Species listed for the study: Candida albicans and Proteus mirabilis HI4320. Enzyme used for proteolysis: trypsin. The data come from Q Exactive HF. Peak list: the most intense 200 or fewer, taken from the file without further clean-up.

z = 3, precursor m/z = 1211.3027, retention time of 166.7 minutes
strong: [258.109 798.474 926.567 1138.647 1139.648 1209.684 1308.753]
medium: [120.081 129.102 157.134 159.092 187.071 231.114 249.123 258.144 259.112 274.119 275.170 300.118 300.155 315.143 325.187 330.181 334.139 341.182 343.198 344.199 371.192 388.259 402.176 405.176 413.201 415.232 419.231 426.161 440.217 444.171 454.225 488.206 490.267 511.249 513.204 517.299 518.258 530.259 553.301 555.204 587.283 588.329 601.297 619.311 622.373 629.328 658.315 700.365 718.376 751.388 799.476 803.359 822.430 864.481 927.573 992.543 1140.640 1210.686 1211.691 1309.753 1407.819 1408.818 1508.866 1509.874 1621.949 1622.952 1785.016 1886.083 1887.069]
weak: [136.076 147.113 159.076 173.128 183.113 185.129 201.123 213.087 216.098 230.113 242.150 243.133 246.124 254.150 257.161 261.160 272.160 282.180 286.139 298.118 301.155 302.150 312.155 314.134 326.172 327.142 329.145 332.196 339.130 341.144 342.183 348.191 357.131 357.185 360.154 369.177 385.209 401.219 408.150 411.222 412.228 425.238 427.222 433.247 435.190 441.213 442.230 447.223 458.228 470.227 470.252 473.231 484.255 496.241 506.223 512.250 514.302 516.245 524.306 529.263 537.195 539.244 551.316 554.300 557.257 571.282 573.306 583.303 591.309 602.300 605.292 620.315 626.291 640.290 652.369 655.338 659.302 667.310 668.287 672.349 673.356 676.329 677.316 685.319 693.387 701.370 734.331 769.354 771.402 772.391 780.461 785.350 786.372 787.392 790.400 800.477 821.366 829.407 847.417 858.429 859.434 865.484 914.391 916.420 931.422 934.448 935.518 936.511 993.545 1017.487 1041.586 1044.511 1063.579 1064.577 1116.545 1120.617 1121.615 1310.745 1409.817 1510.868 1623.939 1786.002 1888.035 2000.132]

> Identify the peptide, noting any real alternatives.
ADAIFTVASWQSGPSDITYLTVVAPDKPLAELQK, probability 99%

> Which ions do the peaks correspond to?
147.113 is y1 +K | 275.170 is y2 +Q | 388.259 is y3 +L | 517.299 is y4 +E | 588.329 is y5 +A | 798.474 is y7 +PL | 926.567 is y8 +K | 1041.586 is y9 +D | 1138.647 is y10 +P | 1209.684 is y11 +A | 1308.753 is y12 +V | 1407.819 is y13 +V | 1508.866 is y14 +T | 1621.949 is y15 +L | 1785.016 is y16 +Y | 1886.083 is y17 +T | 187.071 is b2 +AD | 258.109 is b3 +A | 371.192 is b4 +I | 518.258 is b5 +F | 619.311 is b6 +T | 718.376 is b7 +V | 129.102 is y1-H2O | 257.161 is y2-H2O | 258.144 is y2-NH3 | 780.461 is y7-H2O | 1121.615 is y10-NH3 | 601.297 is b6-H2O | 700.365 is b7-H2O | 771.402 is b8-H2O | 858.429 is b9-H2O | 1044.511 is b10-H2O | 159.076 is a2 | 230.113 is a3 | 343.198 is a4 | 490.267 is a5 | 157.134 is AI-CO internal | 173.128 is TV-CO internal | 183.113 is TV-H2O internal | 185.129 is AI internal | 201.123 is TV internal | 213.087 is PD internal | 216.098 is QS internal | 231.114 is FT-H2O internal | 242.150 is LQ internal | 243.133 is EL internal | 246.124 is SW-CO internal | 249.123 is FT internal | 254.150 is TVA-H2O internal | 261.160 is IF internal | 272.160 is TVA internal | 274.119 is SW internal | 282.180 is PLA internal | 300.118 is PSD internal | 300.155 is DAI internal | 315.143 is WQ internal | 329.145 is SGPS internal | 330.181 is FTV-H2O internal | 332.196 is AIF internal | 341.182 is PDK internal | 348.191 is FTV internal | 402.176 is SWQ internal | 411.222 is PLAE internal | 413.201 is PSDI internal | 419.231 is FTVA internal | 433.247 is AIFT internal | 442.230 is AELQ internal | 447.223 is DAIF internal | 524.306 is PLAEL internal | 551.316 is PDKPL internal | 652.369 is PLAELQ internal | 677.316 is PSDITY internal | 120.081 is F immonium | 136.076 is Y immonium | 159.092 is W immonium | 259.112 is b3 iso1 | 301.155 is DAI internal iso1 | 342.183 is PDK internal iso1 | 344.199 is a4 iso1 | 602.300 is b6-H2O iso1 | 620.315 is b6 iso1 | 701.370 is b7-H2O iso1 | 799.476 is y7 iso1 | 800.477 is y7 iso2 | 859.434 is b9-H2O iso1 | 927.573 is y8 iso1 | 1139.648 is y10 iso1 | 1210.686 is y11 iso1 | 1211.691 is y11 iso2 | 1309.753 is y12 iso1 | 1408.818 is y13 iso1 | 1409.817 is y13 iso2 | 1509.874 is y14 iso1 | 1510.868 is y14 iso2 | 1622.952 is y15 iso1

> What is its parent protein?
Exported protein (PMI2504, B4EWX2, Proteus mirabilis), residues 316 to 349.

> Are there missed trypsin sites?
No.

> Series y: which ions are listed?
y1, y2, y3, y4, y5, y7, y8, y9, y10, y11, y12, y13, y14, y15, y16 and y17.

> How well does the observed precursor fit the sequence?
With a calculated m/z of 1211.3013, the error comes to +1.1 ppm.